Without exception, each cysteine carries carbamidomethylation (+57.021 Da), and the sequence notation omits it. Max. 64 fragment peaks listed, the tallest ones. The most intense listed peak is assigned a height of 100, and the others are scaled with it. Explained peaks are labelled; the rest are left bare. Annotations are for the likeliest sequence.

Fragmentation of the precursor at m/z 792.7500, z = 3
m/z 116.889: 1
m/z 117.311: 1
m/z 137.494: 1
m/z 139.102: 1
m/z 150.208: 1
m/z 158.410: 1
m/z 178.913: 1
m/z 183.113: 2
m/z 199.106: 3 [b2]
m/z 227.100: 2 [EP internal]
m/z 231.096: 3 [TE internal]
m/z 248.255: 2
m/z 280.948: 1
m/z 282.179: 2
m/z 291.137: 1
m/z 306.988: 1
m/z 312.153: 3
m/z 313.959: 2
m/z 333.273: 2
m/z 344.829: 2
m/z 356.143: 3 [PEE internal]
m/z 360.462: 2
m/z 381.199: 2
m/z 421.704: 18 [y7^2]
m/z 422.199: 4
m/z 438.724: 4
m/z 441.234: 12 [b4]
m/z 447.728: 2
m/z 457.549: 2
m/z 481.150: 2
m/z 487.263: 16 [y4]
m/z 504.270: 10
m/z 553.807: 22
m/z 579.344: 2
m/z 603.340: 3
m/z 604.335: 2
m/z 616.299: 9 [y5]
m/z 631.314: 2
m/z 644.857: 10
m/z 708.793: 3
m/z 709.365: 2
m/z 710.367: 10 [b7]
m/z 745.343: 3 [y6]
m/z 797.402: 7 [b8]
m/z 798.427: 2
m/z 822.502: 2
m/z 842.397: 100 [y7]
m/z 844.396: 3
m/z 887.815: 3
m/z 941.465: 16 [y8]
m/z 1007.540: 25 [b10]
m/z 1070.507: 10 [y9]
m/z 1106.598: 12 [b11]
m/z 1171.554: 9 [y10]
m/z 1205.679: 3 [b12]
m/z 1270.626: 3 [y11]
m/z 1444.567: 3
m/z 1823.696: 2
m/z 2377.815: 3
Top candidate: PTLEPATSPLVVTEVPEEPSQR
Estimated confidence: 99%
Modified residues: none | Calculated monoisotopic mass: 2375.2220 Da | Precursor error: +2.6 ppm | Share of listed intensity explained: 69% | Cleavages seen: 13 of 21 | Protein: Syndecan-3 (SDC3, O75056) | Residues: 134-155 | Protein's organism: Homo sapiens | Observed mass: 2375.228 Da

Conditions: Material from Homo sapiens was analysed. Protease used: trypsin. Peptide fragmentation: HCD.